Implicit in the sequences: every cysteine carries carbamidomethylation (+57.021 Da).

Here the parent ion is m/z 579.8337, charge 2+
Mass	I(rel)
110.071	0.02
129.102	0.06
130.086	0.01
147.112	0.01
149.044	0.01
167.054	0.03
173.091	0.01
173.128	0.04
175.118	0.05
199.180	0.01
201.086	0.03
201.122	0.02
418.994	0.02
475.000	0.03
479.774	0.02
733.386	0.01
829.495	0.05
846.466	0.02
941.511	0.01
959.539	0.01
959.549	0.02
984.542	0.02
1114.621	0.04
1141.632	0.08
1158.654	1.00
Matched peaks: y1 = 175.12, y7 = 829.50, y8²⁺ = 479.77, b2 = 201.12, b9 = 984.54, y8-NH3 = 941.51, a2 = 173.13, precursor = 1158.65
First choice: TVEGALKERR - 90%
Modified residues: none
Molecular formula: C48H87N17O16
Theoretical neutral mass: 1157.6517 Da
Explained intensity: 74%
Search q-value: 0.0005
Protein match: MICOS complex subunit MIC60 (IMMT, Q16891)
Position in protein: 276-285

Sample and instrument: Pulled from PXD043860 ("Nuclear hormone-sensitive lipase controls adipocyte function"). Sample: Homo sapiens. The protease here was trypsin. The spectra were recorded on Q Exactive. The peak lists were processed by MaxQuant, which moves fragments of known charge to their 1+ m/z.